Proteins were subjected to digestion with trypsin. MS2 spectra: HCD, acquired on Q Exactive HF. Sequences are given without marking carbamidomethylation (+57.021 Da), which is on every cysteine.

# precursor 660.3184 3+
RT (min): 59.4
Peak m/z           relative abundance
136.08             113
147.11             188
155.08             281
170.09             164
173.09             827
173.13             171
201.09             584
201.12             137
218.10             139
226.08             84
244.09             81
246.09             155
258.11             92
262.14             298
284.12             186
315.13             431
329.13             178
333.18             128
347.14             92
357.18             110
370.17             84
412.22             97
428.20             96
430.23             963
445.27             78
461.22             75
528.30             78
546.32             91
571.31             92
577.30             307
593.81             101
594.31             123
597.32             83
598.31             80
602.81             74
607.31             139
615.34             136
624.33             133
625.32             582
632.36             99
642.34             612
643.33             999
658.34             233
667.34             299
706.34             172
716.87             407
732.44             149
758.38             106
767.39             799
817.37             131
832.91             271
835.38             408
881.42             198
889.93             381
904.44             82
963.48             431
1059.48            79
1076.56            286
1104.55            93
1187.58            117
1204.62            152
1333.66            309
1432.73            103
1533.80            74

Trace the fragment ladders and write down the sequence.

The precursor at m/z 660.3184 with charge 3+ has a neutral mass of 1977.933 Da.

y ions read from the C-terminal end; the starting point is water plus a proton (19.018):
y1 147.11: +128.09 = K
y2 262.14: +115.03 = D
y3 333.18: +71.04 = A
y4 430.23: +97.05 = P
y5 577.30: +147.07 = F
y6 706.34: +129.04 = E
y7 835.38: +129.04 = E
y8 963.48: +128.10 = K
y9 1076.56: +113.08 = L/I
y10 1204.62: +128.06 = Q
y11 1333.66: +129.04 = E
y12 1432.73: +99.07 = V
From the last y ion to the whole peptide (MH+): 546.21 = a gap that this step does not resolve

The b ions, taken from the N-terminus, build up from a proton (1.007):
b2 201.09: +200.08 = possibly A + E
b3 315.13: +114.04 = N

Across the two ladders, b 315.13 to the complement of y 1432.73: 232.09 = possibly M + T

What the steps support is (200.08 Da)N(232.09 Da)VEQLKEEFPADK; they leave the rest open. L = Leu or Ile.

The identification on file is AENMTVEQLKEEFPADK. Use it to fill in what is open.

- AE: calculated 200.080, observed 200.08
- MT: calculated 232.088, observed 232.09
Its calculated mass is 1977.935 Da, and the precursor gives 1977.933.

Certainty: 0.99
Explained peaks: {"147.11": "y1", "262.14": "y2", "333.18": "y3", "430.23": "y4", "577.30": "y5", "706.34": "y6", "835.38": "y7", "963.48": "y8", "1076.56": "y9", "1204.62": "y10", "602.81": "y10++", "1333.66": "y11", "667.34": "y11++", "1432.73": "y12", "716.87": "y12++", "767.39": "y13++", "832.91": "y14++", "889.93": "y15++", "201.09": "b2", "315.13": "b3", "412.22": "y4-H2O", "817.37": "y7-H2O", "593.81": "y10-H2O++", "594.31": "y10-NH3++", "658.34": "y11-H2O++", "758.38": "y13-H2O++", "881.42": "y15-NH3++", "173.09": "a2", "218.10": "int NM-CO", "226.08": "int EN-H2O", "244.09": "int EN", "246.09": "int NM", "258.11": "int EQ", "284.12": "int PAD", "329.13": "int NMT-H2O", "347.14": "int NMT", "357.18": "int VEQ"}